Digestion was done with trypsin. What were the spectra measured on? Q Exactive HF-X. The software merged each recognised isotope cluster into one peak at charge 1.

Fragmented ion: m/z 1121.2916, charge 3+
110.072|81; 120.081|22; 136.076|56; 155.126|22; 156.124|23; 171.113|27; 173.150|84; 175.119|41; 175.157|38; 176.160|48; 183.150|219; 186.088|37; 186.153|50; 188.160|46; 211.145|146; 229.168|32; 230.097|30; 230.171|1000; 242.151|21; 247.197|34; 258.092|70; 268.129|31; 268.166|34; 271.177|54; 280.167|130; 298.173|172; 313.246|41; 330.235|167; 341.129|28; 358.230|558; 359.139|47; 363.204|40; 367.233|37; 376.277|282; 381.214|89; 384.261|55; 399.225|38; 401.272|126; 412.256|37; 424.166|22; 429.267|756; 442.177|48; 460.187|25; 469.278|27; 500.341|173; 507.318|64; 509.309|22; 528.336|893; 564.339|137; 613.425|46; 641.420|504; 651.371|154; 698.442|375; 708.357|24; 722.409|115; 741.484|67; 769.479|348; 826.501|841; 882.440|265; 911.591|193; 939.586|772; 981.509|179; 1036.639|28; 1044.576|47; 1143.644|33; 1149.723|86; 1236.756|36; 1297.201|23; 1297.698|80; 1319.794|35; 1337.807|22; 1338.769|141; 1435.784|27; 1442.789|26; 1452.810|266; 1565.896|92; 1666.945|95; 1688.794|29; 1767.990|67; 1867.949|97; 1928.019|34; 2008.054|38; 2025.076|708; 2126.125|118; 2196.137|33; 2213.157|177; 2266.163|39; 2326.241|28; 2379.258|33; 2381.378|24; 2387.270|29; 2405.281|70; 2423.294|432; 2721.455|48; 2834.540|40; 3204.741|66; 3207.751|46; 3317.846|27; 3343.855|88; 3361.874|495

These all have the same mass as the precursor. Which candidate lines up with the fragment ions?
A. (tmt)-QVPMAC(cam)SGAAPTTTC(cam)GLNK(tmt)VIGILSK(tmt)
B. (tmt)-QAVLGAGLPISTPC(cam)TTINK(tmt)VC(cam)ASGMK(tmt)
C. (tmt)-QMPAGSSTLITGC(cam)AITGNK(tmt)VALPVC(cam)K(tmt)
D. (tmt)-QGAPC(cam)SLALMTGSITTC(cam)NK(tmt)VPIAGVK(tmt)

Result: B, (tmt)-QAVLGAGLPISTPC(cam)TTINK(tmt)VC(cam)ASGMK(tmt). The counts of b and y ions that match are 2 for A, 34 for B, 2 for C and 2 for D.

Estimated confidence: near certain, 99%
Fragment assignments: 171.113 internal AV; 183.150 internal LP-CO; 186.088 internal GAG; 211.145 internal LP; 230.097 internal PC(cam)-CO; 230.171 whole tag; 242.151 internal LGA; 258.092 internal PC(cam); 268.166 internal GLP; 330.235 a1; 341.129 internal TPC(cam)-H2O; 358.230 b1; 359.139 internal TPC(cam); 376.277 y1; 399.225 internal PIST; 401.272 a2; 429.267 b2; 460.187 internal TPC(cam)T; 500.341 a3; 507.318 y2; 528.336 b3; 564.339 y3; 613.425 a4; 641.420 b4; 651.371 y4; 698.442 b5; 722.409 y5; 741.484 a6; 769.479 b6; 826.501 b7; 882.440 y6; 911.591 a8; 939.586 b8; 981.509 y7; 1036.639 b9; 1149.723 b10; 1236.756 b11; 1297.201 y20²⁺; 1319.794 b12-H2O; 1337.807 b12; 1338.769 y8; 1435.784 y9-NH3; 1452.810 y9; 1565.896 y10; 1666.945 y11; 1767.990 y12; 1928.019 y13; 2008.054 y14-NH3; 2025.076 y14; 2126.125 y15; 2196.137 y16-NH3; 2213.157 y16; 2326.241 y17; 2381.378 b19; 2405.281 y18-H2O; 2423.294 y18; 2721.455 y22; 2834.540 y23; 3361.874 p